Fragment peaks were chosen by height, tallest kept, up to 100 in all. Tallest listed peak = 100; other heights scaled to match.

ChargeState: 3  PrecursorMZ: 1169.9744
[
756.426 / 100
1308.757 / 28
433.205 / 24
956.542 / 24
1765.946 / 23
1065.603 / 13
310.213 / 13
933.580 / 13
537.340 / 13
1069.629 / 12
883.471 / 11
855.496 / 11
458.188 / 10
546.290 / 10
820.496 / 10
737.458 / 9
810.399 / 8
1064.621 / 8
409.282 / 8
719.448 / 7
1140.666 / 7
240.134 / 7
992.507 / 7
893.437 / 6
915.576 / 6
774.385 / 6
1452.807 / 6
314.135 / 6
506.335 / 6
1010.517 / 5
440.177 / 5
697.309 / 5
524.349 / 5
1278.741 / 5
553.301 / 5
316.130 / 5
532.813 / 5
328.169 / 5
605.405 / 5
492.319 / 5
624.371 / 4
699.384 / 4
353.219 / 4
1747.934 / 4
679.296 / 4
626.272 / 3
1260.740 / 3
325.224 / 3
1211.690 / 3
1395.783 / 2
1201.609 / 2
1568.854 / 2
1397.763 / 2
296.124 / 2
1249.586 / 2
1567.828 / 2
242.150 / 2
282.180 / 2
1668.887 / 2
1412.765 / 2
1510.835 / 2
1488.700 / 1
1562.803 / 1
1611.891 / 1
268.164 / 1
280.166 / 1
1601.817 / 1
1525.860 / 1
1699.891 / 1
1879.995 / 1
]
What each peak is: 433.205 (y5), 546.290 (y6 +I), 756.426 (y8 +PL), 855.496 (y9 +V), 956.542 (y10 +T), 1069.629 (y11 +I), 1140.666 (y12 +A), 1211.690 (y13 +A), 1308.757 (y14 +P), 1395.783 (y15 +S), 1452.807 (y16 +G), 1567.828 (y17 +D), 1668.887 (y18 +T), 1765.946 (y19 +P), 883.471 (y19²⁺), 524.349 (b5), 1278.741 (b12), 1747.934 (y19-H2O), 506.335 (b5-H2O), 605.405 (b6-H2O), 820.496 (b8-H2O), 933.580 (b9-H2O), 1260.740 (b12-H2O), 1611.891 (b15-H2O), 240.134 (int(PAA)), 296.124 (int(PTD-H2O)), 310.213 (int(PLV)), 314.135 (int(PTD)), 328.169 (int(PMV)), 353.219 (int(PAAI)), 409.282 (int(PLVV)), 458.188 (int(PTDGS)), 537.340 (int(PLVVQ)), 553.301 (int(PLIGGD)), 624.371 (int(PLVVQS))
Putative peptide: TIPLVVQSLPMVYTSLPTDGSPAAITVPLIGGDGK
Chance of being right: 0.90
Mods: none; Calculated mass: 3506.8946 Da; Intensity explained: 74%; Bonds covered: 16 of 34; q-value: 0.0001; Protein match: Krueppel-like factor 8 (Klf8, Q8BLM0); Residues: 173-207; Taxon: Mus musculus; Order not fixed by the main ion series: T1-V5, V6-V12, Y13-L16, P28-L29, G31-K35

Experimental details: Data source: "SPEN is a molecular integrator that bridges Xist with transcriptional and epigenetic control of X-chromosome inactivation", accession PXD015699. This sample is of Mus musculus origin. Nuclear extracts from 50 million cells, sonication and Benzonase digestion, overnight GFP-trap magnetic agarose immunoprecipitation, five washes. Sample details: material: nuclear extract; extract: GFP-trap immunoprecipitate. The peptides result from digestion with trypsin. Acquisition: HCD on Q Exactive HF-X.